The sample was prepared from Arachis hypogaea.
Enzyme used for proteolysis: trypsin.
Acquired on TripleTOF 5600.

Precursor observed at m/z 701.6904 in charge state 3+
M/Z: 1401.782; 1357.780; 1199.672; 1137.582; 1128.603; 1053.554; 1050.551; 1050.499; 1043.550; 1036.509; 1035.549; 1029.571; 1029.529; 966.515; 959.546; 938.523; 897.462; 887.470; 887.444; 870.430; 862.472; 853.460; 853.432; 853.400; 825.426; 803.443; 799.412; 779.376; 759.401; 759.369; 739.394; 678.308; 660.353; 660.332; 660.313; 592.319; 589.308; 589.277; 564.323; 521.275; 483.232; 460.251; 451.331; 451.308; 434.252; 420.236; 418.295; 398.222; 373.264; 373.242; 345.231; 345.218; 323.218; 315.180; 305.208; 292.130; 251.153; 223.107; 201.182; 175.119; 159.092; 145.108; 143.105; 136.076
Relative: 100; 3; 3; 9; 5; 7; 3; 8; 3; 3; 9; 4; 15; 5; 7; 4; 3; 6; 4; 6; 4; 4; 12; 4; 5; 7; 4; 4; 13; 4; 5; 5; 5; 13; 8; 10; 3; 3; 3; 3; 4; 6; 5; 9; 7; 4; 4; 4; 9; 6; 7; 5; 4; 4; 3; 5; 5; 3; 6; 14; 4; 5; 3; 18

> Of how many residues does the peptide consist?
A total of 16 residues.

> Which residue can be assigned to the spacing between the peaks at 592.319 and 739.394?
The separation is 147.075, consistent with phenylalanine (F) at residue mass 147.068.

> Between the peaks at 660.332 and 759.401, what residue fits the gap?
Gap of 99.069 observed, consistent with residue mass 99.068 for valine (V).

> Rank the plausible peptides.
(+304.21)-ESAFNLSYQVAEDLGR - near certain

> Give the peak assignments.
y1 (175.12), y3 (345.22), y4 (460.25), y6 (660.33), y7 (759.40), y8 (887.47), b1 (434.25), b3 (592.32), b4 (739.39), b5 (853.43), b6 (966.52), b7 (1053.55), y8-NH3 (870.43), b7-H2O (1035.55), b7-NH3 (1036.51), a3 (564.32), a6 (938.52), immonium Y (136.08)

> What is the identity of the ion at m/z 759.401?
Ion y7 is the peak at m/z 759.401: the last 7 residues (VAEDLGR), charge 1+.

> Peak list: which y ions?
y1, y3, y4, y6, y7 and y8.

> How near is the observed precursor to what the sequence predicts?
The m/z calculates to 701.6935, so the error is -4.4 ppm.

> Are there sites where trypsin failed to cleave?
No missed sites.